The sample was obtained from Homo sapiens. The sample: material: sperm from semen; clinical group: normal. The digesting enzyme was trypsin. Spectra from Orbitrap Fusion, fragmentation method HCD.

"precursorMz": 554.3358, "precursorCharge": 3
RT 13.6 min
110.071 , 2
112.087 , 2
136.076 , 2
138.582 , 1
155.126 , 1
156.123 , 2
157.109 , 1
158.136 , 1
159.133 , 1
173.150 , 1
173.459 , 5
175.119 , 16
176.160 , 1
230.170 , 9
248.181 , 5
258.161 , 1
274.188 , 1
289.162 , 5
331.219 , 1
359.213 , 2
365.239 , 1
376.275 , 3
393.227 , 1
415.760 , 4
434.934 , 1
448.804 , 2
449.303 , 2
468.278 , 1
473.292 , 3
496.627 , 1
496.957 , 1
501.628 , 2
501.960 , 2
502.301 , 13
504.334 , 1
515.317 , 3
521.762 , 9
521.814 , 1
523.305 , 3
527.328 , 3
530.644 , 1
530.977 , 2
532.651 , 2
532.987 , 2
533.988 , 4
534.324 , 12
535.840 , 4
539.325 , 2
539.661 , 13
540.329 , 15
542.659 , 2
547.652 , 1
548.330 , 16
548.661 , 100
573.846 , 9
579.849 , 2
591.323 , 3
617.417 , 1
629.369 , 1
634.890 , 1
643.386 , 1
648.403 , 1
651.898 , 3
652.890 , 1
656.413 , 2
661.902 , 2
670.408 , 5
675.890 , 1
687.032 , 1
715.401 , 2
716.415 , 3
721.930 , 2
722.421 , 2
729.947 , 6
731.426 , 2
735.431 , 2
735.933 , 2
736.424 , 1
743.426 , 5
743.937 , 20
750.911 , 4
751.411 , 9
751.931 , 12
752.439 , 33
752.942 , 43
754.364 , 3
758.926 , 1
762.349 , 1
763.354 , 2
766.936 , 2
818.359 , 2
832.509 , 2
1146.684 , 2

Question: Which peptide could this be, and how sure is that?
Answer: [TMT6plex]-ERPTK[TMT6plex]PTAFR
Match confidence: firm, 99%
Not ruled out: n/a

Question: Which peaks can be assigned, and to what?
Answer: immonium R-NH3 112.087 | y1-H2O 157.109 | y1 175.119 | cleaved tag 230.170 | b2²⁺ 258.161 | a1 331.219 | b1 359.213 | y3 393.227 | y9³⁺ 434.934 | b2 515.317 | b5-NH3²⁺ 527.328 | b5²⁺ 535.840 | precursor-H2O³⁺ 548.330 | precursor-NH3³⁺ 548.661 | y8²⁺ 573.846 | y5 591.323 | b7²⁺ 634.890 | y9-NH3²⁺ 643.386 | y9²⁺ 651.898 | b8-NH3²⁺ 661.902 | b8²⁺ 670.408 | b9-NH3²⁺ 735.431 | b9-NH3²⁺ isotope 735.933 | b9²⁺ 743.937 | y8 1146.684